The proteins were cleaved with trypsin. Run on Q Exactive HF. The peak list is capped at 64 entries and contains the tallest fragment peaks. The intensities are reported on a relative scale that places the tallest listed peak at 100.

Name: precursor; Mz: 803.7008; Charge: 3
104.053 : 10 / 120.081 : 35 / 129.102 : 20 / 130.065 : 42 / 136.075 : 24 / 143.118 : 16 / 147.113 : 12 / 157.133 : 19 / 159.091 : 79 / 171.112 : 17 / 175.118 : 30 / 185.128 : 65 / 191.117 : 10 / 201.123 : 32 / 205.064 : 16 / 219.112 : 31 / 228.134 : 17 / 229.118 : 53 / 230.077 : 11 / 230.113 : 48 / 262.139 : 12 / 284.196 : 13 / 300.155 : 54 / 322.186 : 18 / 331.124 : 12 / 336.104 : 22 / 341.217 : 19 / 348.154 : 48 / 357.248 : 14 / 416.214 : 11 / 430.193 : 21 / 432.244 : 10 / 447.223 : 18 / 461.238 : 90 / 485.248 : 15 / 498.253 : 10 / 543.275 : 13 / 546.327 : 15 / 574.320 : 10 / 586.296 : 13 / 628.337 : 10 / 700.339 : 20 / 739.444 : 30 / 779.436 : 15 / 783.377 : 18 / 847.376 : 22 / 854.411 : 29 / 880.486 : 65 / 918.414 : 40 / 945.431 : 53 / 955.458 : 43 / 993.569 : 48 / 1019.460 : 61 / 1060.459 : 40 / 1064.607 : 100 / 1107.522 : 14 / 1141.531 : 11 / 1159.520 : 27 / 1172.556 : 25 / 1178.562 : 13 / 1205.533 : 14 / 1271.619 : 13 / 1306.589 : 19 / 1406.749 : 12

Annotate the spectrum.
175.12 y1 +R | 322.19 y2 +F | 485.25 y3 +Y | 586.30 y4 +T | 700.34 y5 +N | 847.38 y6 +M(ox) | 918.41 y7 +A | 1019.46 y8 +T | 1205.53 y9 +W | 1306.59 y10 +T | 185.13 b2 +IA | 284.20 b3 +V | 341.22 b4 +G | 783.38 y6-CH4SO | 854.41 y7-CH4SO | 955.46 y8-CH4SO | 157.13 a2 | 228.13 int. AVG | 331.12 int. NES | 104.05 immonium M | 120.08 immonium F | 136.08 immonium Y | 159.09 immonium W

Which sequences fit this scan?
IAVGIDNESGM(ox)TWTAM(ox)NTYFR
How sure: 99%

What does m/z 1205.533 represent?
For m/z 1205.533, the assignment is y9: the last 9 residues (WTAMNTYFR), charge 1+.